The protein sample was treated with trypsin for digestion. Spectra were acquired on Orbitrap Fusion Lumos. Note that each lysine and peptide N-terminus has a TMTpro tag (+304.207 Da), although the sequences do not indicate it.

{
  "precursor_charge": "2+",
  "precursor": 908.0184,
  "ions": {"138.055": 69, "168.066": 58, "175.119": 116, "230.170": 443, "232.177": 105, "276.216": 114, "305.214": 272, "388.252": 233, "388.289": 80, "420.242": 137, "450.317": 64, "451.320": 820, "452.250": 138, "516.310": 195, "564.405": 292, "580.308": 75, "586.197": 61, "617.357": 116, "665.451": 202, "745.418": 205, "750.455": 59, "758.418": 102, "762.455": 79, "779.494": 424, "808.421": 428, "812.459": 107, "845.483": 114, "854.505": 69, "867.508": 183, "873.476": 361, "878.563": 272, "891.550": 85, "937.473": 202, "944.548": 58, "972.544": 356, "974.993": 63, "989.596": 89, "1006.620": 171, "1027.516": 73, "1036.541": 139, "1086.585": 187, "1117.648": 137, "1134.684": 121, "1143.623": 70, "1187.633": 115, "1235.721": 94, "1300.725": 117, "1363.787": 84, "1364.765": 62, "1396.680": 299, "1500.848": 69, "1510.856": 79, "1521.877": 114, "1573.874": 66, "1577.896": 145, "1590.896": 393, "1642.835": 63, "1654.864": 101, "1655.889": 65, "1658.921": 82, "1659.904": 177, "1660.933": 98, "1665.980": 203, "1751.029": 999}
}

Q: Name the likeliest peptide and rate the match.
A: M(ox)QTQQVNTLK
How sure: 99%

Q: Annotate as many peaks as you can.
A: 451.32 (y1), 564.41 (y2), 665.45 (y3), 779.49 (y4), 878.56 (y5), 1006.62 (y6), 1134.68 (y7), 1235.72 (y8), 1363.79 (y9), 452.25 (b1), 580.31 (b2), 937.47 (b5), 1036.54 (b6), 989.60 (y6-NH3), 1117.65 (y7-NH3), 516.31 (b2-CH4SO), 617.36 (b3-CH4SO), 745.42 (b4-CH4SO), 873.48 (b5-CH4SO), 972.54 (b6-CH4SO), 1086.59 (b7-CH4SO), 1187.63 (b8-CH4SO), 1300.73 (b9-CH4SO), 305.21 (cleaved tag)

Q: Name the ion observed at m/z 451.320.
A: m/z 451.320 is assigned as y1, that is, the last residue (K), charge 1+.

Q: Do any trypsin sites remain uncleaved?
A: Missed cleavages: none.

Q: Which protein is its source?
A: Rho-associated protein kinase 2 (Rock2, P70336), residues 812 to 821.

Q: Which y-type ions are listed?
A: y1, y2, y3, y4, y5, y6, y7, y8 and y9.